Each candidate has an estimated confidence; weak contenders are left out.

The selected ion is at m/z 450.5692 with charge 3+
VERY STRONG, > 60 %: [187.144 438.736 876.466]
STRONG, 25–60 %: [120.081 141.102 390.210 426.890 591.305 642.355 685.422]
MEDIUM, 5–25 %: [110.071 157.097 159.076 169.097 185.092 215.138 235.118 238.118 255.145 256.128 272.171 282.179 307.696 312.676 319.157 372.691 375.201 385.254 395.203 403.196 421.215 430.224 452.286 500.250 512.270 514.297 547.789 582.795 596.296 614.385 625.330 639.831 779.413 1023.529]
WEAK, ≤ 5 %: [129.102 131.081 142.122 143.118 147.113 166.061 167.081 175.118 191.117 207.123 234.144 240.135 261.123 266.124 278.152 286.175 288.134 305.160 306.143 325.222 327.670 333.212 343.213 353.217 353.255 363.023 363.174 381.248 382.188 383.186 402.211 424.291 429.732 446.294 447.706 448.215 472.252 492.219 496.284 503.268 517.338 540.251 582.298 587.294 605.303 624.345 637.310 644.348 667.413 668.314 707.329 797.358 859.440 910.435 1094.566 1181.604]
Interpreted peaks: 175.118 -> y1 +R, 272.171 -> y2 +P, 385.254 -> y3 +L, 514.297 -> y4 +E, 642.355 -> y5 +Q, 779.413 -> y6 +H, 390.210 -> y6^2, 876.466 -> y7 +P, 438.736 -> y7^2, 1023.529 -> y8 +F, 512.270 -> y8^2, 1094.566 -> y9 +A, 547.789 -> y9^2, 1181.604 -> y10 +S, 591.305 -> y10^2, 639.831 -> y11^2 +P, 426.890 -> y11^3, 169.097 -> b2 +AP, 256.128 -> b3 +S, 255.145 -> y2-17, 496.284 -> y4-18, 624.345 -> y5-18, 625.330 -> y5-17, 312.676 -> y5-18^2, 859.440 -> y7-17, 429.732 -> y7-18^2, 430.224 -> y7-17^2, 503.268 -> y8-18^2, 582.298 -> y10-18^2, 582.795 -> y10-17^2, 238.118 -> b3-18, 141.102 -> a2, 131.081 -> int(SA-28), 157.097 -> int(PS-28), 159.076 -> int(SA), 167.081 -> int(PS-18), 185.092 -> int(PS), 207.123 -> int(PH-28), 235.118 -> int(PH), 266.124 -> int(HQ), 288.134 -> int(SAF-18), 306.143 -> int(SAF), 363.174 -> int(PHQ), 382.188 -> int(FPH), 403.196 -> int(PSAF), 492.219 -> int(PHQE), 500.250 -> int(PSAFP), 605.303 -> int(PHQEL), 637.310 -> int(PSAFPH), 110.071 -> imm H, 120.081 -> imm F
Proposed peptides:
  APSAFPHQELPR: 0.99
Formula: C61H92N18O17
Calculated monoisotopic mass: 1348.6888 Da
Share of listed intensity explained: 72%
Backbone bonds with an ion: 11 of 11
Taxon: Homo sapiens
Order not shown by the fragments: none

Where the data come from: The sample comes from Homo sapiens. The fragments were produced by HCD.